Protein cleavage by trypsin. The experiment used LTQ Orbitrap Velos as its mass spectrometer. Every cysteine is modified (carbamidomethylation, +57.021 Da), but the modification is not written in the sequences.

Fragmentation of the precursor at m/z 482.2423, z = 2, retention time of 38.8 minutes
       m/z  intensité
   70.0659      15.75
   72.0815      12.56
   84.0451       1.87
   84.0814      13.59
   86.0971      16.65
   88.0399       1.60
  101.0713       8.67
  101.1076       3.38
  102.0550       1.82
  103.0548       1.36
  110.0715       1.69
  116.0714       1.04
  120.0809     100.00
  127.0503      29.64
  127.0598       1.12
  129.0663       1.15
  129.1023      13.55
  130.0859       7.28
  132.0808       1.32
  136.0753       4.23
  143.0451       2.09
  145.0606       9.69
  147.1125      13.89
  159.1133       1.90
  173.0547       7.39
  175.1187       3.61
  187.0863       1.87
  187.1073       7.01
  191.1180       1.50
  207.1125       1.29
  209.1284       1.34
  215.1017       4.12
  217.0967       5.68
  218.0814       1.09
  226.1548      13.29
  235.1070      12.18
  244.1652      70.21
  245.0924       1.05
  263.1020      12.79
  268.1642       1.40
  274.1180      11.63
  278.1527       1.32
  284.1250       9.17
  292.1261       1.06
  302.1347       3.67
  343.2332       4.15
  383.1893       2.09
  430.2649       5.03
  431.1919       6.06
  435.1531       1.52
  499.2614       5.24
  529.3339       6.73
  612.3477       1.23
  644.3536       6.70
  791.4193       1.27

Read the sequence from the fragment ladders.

Precursor m/z 482.2423 at 2+ works out to 962.470 Da neutral mass.

y ladder, starting at 19.018 for water plus a proton, read from the C-terminus:
y1 147.1125: +128.0947 = K
y2 244.1652: +97.0527 = P
y3 343.2332: +99.0680 = V
y4 430.2649: +87.0317 = S
y5 529.3339: +99.0690 = V
y6 644.3536: +115.0197 = D
The gap from the last y ion to the whole peptide (MH+) is 319.12, which corresponds to a gap that this step does not resolve

b series, N-terminal residue first, counted from a proton (1.007):
b2 173.0547: +172.0474 = possibly D + G
b4 435.1531: +262.0984 = possibly D + F, or M + M

Joining the ladders at b 173.0547 and y 644.3536: 147.08 = F

Sequence with mass gaps: [gap 172.0474]FDVSVPK.

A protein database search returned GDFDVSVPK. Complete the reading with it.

172.0474: GD, 172.048 by calculation
The peptide's calculated mass is 962.471 Da.

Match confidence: 0.99
Marked peaks: 147.1125 y1 +K, 244.1652 y2 +P, 343.2332 y3 +V, 430.2649 y4 +S, 529.3339 y5 +V, 644.3536 y6 +D, 173.0547 b2 +GD, 435.1531 b4 +FD, 129.1023 y1-H2O, 130.0859 y1-NH3, 226.1548 y2-H2O, 145.0606 a2, 292.1261 a3, 159.1133 int(VS-CO), 187.1073 int(VS), 215.1017 int(DV), 235.1070 int(DF-CO), 263.1020 int(DF), 284.1250 int(DVS-H2O), 302.1347 int(DVS), 70.0659 P immonium, 72.0815 V immonium, 84.0814 K-NH3 immonium, 88.0399 D immonium, 101.1076 K immonium, 120.0809 F immonium